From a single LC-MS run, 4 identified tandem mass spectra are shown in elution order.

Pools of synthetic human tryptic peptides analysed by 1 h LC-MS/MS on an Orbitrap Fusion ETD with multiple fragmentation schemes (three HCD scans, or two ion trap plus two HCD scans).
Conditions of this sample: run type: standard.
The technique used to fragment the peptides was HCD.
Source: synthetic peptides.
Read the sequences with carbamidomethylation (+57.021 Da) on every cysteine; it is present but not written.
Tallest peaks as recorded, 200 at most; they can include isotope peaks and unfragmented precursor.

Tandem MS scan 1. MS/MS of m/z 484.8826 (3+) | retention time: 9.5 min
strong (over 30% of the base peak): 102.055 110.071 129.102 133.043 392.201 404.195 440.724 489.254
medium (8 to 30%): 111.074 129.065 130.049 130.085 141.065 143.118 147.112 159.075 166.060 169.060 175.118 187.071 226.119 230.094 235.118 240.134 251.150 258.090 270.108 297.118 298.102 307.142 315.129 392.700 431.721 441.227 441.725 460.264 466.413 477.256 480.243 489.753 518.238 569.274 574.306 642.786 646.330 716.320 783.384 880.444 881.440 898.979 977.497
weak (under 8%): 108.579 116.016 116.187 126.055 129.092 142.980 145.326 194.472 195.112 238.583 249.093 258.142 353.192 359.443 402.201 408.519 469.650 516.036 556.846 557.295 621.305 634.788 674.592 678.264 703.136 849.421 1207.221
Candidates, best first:
  EGECPPHKNPCK: 0.99
Bonds covered: 10 of 11
Explained peaks: y1-H2O+ = 129.102, imm. C(cam) = 133.043, imm. H = 110.071, y8++ = 489.254, y6++ = 392.201, y7++ = 440.724, y3+ = 404.195, a1+ = 102.055, y1+ = 147.112, y7+ = 880.444, y5+ = 646.330, b2-H2O+ = 169.060, y7++ 13C = 441.227, y6+ = 783.384, y1-NH3+ = 130.085, b3-H2O+ = 298.102, y8++ 13C = 489.753, y4+ = 518.238, internal-PHKN = 477.256, y6++ 13C = 392.700, b2+ = 187.071, internal-CP = 258.090, y9++ = 569.274, y7+ 13C = 881.440, internal-PPHKN = 574.306, internal-PH = 235.118, a2+ = 159.075, y8+ = 977.497, y2+ = 307.142, y7++ 13C2 = 441.725, internal-PPHK = 460.264, imm. H 13C = 111.074, internal-CP-CO = 230.094, internal-PP = 195.112

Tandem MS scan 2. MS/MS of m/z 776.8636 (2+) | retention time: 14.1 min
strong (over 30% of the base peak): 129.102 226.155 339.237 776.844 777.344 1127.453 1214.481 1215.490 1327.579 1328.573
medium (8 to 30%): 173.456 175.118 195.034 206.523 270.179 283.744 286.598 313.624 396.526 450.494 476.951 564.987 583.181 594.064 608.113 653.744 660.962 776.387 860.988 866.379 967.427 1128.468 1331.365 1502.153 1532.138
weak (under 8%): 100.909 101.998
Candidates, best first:
  PKLSCTNCTTSAGR: 0.90
Bonds covered: 6 of 13
Explained peaks: y12+ = 1327.579, y11+ = 1214.481, y12+ 13C = 1328.573, y11+ 13C = 1215.490, b2+ = 226.155, y10+ = 1127.453, b3+ = 339.237, y8+ = 866.379, y1+ = 175.118, y9+ = 967.427

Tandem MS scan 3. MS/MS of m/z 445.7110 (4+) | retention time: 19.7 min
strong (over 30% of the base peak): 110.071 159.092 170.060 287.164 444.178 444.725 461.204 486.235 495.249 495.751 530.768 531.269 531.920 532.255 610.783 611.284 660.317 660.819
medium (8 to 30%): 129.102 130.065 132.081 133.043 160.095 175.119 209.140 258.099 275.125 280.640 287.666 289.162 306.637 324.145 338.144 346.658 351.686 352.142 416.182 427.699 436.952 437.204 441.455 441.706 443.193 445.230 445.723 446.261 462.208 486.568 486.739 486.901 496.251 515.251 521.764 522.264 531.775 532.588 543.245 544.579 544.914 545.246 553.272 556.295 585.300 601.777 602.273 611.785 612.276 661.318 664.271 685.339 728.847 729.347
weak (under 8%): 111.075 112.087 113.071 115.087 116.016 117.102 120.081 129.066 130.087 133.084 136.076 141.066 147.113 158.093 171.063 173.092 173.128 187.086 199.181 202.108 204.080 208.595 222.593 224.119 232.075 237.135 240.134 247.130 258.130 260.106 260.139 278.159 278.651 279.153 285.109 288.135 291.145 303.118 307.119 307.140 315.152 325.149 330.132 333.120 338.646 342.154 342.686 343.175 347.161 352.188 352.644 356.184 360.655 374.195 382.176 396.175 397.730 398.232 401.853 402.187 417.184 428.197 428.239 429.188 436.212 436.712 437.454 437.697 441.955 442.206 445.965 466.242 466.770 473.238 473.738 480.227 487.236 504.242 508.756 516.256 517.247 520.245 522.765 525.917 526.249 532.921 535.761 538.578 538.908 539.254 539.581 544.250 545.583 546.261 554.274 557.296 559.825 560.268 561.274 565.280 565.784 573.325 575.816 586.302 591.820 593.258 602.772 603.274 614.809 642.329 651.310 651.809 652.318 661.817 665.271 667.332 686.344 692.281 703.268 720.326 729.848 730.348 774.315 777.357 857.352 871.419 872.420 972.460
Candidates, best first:
  WHHVCATWEQRGGR: 0.99
Bonds covered: 10 of 13
Explained peaks: y9++ = 530.768, y10++ = 610.783, imm. W = 159.092, y8++ = 495.249, y10++ 13C = 611.284, y11++ = 660.317, y5++ = 287.164, y9++ 13C = 531.269, y11++ 13C = 660.819, y8++ 13C = 495.751, y12+++ = 486.235, y13+++ 13C = 532.255, imm. H = 110.071, y13+++ = 531.920, b3+ = 461.204, imm. C(cam) = 133.043, y6++ = 351.686, y12+++ 13C = 486.568, y10++ 13C2 = 611.785, y12++ = 728.847, y11++ 13C2 = 661.318, b2+ = 324.145, y6-NH3+ = 685.339, internal-HH = 275.125, y5++ 13C = 287.666, y9++ 13C2 = 531.775, y12++ 13C = 729.347, y10-NH3++ = 602.273, y3+ = 289.162, precursor-NH3++++ = 441.455, y9-H2O++ = 521.764, y13+++ 13C2 = 532.588, y12+++ 13C2 = 486.901, y10-H2O++ = 601.777, precursor-NH3++++ 13C = 441.706, y1+ = 175.119, y5-NH3+ = 556.295, y8++ 13C2 = 496.251, internal-HV-CO = 209.140, imm. W 13C = 160.095, b3+ 13C = 462.208, b4++ = 280.640, y9-H2O++ 13C = 522.264, b3-H2O+ = 443.193, y6++ 13C = 352.188, y5-NH3++ = 278.651, internal-HV = 237.135, y7-NH3++ = 436.212, y7-NH3+ = 871.419, precursor-NH3++++ 13C2 = 441.955, y12++ 13C2 = 729.848, internal-CA-CO = 204.080, y12+++ 13C3 = 487.236, y10-NH3++ 13C = 602.772, y11++ 13C3 = 661.817, b5++ = 360.655, y6-NH3+ 13C = 686.344, b4+ = 560.268, internal-TW-CO = 260.139, internal-TW = 288.135, y11-H2O++ = 651.310, imm. R-NH3 = 112.087, internal-CA = 232.075, internal-CAT = 333.120, internal-HH-CO = 247.130, y7-NH3++ 13C = 436.712, y11-H2O++ 13C = 651.809, precursor-NH3++++ 13C3 = 442.206, y4-NH3+ = 428.239, y12-NH3++ = 720.326, y8-NH3+ = 972.460, y13+++ 13C3 = 532.921, y9-H2O++ 13C2 = 522.765, b7-H2O++ = 437.697, internal-AT = 173.092, y10-NH3++ 13C2 = 603.274, y5+ = 573.325, internal-VC = 260.106, b6++ = 396.175, y7-NH3+ 13C = 872.420, y1-NH3+ = 158.093, b2+ 13C = 325.149, y5-NH3+ 13C = 557.296, b4+ 13C = 561.274, y6-NH3++ = 343.175, imm. H 13C = 111.075, internal-HHV = 374.195, y5-NH3++ 13C = 279.153, y12++ 13C3 = 730.348

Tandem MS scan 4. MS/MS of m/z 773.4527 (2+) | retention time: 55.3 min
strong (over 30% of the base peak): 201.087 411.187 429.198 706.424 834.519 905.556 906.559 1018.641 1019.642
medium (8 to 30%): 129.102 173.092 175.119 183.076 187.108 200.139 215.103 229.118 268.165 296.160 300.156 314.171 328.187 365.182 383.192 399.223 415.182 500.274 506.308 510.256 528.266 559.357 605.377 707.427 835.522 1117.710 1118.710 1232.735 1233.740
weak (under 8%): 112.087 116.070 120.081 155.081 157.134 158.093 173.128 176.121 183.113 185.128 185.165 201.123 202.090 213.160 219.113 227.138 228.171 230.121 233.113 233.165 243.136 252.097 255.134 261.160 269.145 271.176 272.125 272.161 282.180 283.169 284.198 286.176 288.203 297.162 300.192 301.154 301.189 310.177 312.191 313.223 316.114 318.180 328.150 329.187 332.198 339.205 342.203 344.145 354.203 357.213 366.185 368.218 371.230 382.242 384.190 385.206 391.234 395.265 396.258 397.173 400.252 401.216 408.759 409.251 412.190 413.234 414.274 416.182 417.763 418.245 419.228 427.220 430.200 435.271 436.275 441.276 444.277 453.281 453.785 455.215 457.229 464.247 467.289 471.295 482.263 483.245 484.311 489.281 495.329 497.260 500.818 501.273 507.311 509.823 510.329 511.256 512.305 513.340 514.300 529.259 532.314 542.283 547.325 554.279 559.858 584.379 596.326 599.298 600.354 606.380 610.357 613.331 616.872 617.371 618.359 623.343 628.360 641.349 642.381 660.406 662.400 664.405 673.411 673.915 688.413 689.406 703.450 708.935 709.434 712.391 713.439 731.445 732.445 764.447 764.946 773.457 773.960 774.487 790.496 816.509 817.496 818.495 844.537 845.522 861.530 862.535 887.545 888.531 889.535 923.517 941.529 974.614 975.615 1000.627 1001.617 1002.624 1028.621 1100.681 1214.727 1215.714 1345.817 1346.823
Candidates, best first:
  EALDVLAKTVAFLR: 0.99
Bonds covered: 13 of 13
Explained peaks: y8+ = 905.556, y9+ = 1018.641, y6+ = 706.424, y7+ = 834.519, b2+ = 201.087, b4-H2O+ = 411.187, b4+ = 429.198, y8+ 13C = 906.559, y9+ 13C = 1019.642, y11+ = 1232.735, b3-H2O+ = 296.160, y1+ = 175.119, a2+ = 173.092, internal-LD = 229.118, y10+ = 1117.710, internal-ALD = 300.156, y5+ = 605.377, internal-LDV = 328.187, y7+ 13C = 835.522, y4+ = 506.308, y11+ 13C = 1233.740, b2-H2O+ = 183.076, b5+ = 528.266, y6+ 13C = 707.427, b3+ = 314.171, internal-DV = 215.103, internal-ALDV = 399.223, a5+ = 500.274, y10+ 13C = 1118.710, internal-AK = 200.139, internal-DV-CO = 187.108, b5-H2O+ = 510.256, y10++ = 559.357, y3+ = 435.271, y8-NH3+ = 888.531, y9++ = 509.823, internal-VL = 213.160, internal-AL = 185.128, y2+ = 288.203, y12+ = 1345.817, precursor++ = 773.457, y2-NH3+ = 271.176, y11++ = 616.872, b4-H2O+ 13C = 412.190, y8++ = 453.281, b4+ 13C = 430.200, y7-NH3+ = 817.496, y3-NH3+ = 418.245, y9-NH3+ = 1001.617, internal-VL-CO = 185.165, y7++ = 417.763, internal-TV = 201.123, y5+ 13C = 606.380, internal-AL-CO = 157.134, y10++ 13C = 559.858, internal-TVA = 272.161, y12++ = 673.411, internal-TVAF = 419.228, y6-H2O+ = 688.413, y12+ 13C = 1346.823, internal-TV-H2O = 183.113, precursor++ 13C = 773.960, y4+ 13C = 507.311, y12++ 13C = 673.915, b2+ 13C = 202.090, y7-H2O+ = 816.509, precursor-H2O++ 13C = 764.946, precursor-H2O++ = 764.447, y8-H2O+ = 887.545, y13++ 13C = 709.434, y11++ 13C = 617.371, y1-NH3+ = 158.093, y11-NH3+ = 1215.714, y4-NH3+ = 489.281, imm. F = 120.081, internal-AKTV = 400.252, b3-H2O+ 13C = 297.162, b6+ = 641.349, internal-LAKT = 414.274, y9++ 13C = 510.329, internal-LDV 13C = 329.187, y9-H2O+ = 1000.627, internal-LAK = 313.223, b6-H2O+ = 623.343, internal-VLA = 284.198, y8-NH3+ 13C = 889.535, y9-NH3+ 13C = 1002.624, y8-H2O++ = 444.277, y13++ = 708.935, internal-AF = 219.113, internal-VAF = 318.180, internal-FL = 261.160, b5-H2O+ 13C = 511.256, internal-LD 13C = 230.121, b7+ = 712.391, internal-AFL = 332.198, b9-H2O+ = 923.517, imm. R-NH3 = 112.087, y9-H2O++ = 500.818, y7-NH3+ 13C = 818.495, y11-H2O+ = 1214.727, y3+ 13C = 436.275, a5+ 13C = 501.273, y8++ 13C = 453.785, internal-FL-CO = 233.165, internal-TV-CO = 173.128, internal-AKT = 301.189, b9+ = 941.529, y10-NH3+ = 1100.681, y7-H2O++ = 408.759, y1+ 13C = 176.121, a3+ = 286.176, y7-NH3++ = 409.251, y12-H2O++ = 664.405